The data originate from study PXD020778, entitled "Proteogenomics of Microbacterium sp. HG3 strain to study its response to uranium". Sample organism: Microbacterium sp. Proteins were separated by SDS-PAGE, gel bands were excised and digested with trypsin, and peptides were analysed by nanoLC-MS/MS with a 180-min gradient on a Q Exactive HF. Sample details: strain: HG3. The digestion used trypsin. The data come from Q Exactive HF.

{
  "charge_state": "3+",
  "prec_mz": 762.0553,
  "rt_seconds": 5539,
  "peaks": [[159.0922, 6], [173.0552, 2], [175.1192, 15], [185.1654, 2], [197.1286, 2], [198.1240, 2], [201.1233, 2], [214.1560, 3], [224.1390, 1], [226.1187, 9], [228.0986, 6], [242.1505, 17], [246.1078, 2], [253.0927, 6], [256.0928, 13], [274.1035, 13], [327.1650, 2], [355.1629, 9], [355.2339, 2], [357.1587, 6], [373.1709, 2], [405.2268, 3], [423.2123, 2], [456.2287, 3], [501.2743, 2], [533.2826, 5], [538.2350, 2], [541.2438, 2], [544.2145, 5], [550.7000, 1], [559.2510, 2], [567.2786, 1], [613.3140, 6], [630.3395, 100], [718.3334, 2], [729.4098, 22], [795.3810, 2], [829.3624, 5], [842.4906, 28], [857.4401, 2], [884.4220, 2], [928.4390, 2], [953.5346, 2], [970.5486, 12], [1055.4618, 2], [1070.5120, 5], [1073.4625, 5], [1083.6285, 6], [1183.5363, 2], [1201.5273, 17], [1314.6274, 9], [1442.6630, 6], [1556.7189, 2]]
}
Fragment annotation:
* 175.1192 = y1+
* 405.2268 = y3+
* 533.2826 = y4+
* 630.3395 = y5+
* 729.4098 = y6+
* 842.4906 = y7+
* 970.5486 = y8+
* 1083.6285 = y9+
* 173.0552 = b2+
* 274.1035 = b3+
* 373.1709 = b4+
* 559.2510 = b5+
* 795.3810 = b7+
* 1073.4625 = b9+
* 1201.5273 = b10+
* 1442.6630 = b12+
* 613.3140 = y5-NH3+
* 256.0928 = b3-H2O+
* 355.1629 = b4-H2O+
* 541.2438 = b5-H2O+
* 1055.4618 = b9-H2O+
* 246.1078 = a3+
* 197.1286 = VP internal
* 198.1240 = PQ-CO internal
* 201.1233 = TV internal
* 214.1560 = QL-CO internal
* 226.1187 = PQ internal
* 242.1505 = QL internal
* 253.0927 = HD internal
* 355.2339 = LQL internal
* 357.1587 = PQM internal
* 423.2123 = WVH internal
* 456.2287 = VPQM internal
* 544.2145 = HDYQ internal
* 159.0922 = imm(W)
Candidate peptides:
#1 DGTVWVHDYQLQLVPQMVR (prob. 99%)
PTMs: none
Monoisotopic mass: 2283.1470 Da
Mass error: -1.3 ppm
Share of listed intensity explained: 87%
Residues whose order the peaks leave open: D1-G2, V6-H7, D8-Y9, M17-V18